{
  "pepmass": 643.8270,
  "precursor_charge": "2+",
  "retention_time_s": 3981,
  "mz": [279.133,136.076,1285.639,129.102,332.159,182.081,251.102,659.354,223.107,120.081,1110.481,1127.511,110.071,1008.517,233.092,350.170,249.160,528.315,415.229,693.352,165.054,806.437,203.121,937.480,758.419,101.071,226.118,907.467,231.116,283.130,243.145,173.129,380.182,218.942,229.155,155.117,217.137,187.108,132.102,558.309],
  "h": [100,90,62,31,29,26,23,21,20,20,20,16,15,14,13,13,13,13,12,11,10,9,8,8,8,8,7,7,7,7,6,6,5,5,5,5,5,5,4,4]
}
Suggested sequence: YSVMINKATPY
How sure: 99%
Precursor error: +1.4 ppm
Explained intensity: 59%
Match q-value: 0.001
From protein: NADH dehydrogenase [ubiquinone] 1 alpha subcomplex subunit 3 (NDUFA3, O95167)
Observed mass: 1285.639 Da
What each peak is: 182.081 (y1), 279.133 (y2), 380.182 (y3), 693.352 (y6), 806.437 (y7), 937.480 (y8), 251.102 (b2), 350.170 (b3), 907.467 (b8), 1008.517 (b9), 233.092 (b2-H2O), 332.159 (b3-H2O), 223.107 (a2), 187.108 (internal SV), 203.121 (internal VM-CO), 231.116 (internal VM), 243.145 (internal NK), 415.229 (internal NKAT), 136.076 (immonium Y)

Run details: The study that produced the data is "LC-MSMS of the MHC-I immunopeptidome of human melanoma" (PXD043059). Sample organism: Homo sapiens. Conditions of this sample: extract: MHC class I immunoprecipitated peptides. The peptides were not produced by a protease digestion step. Spectra were acquired on orbitrap.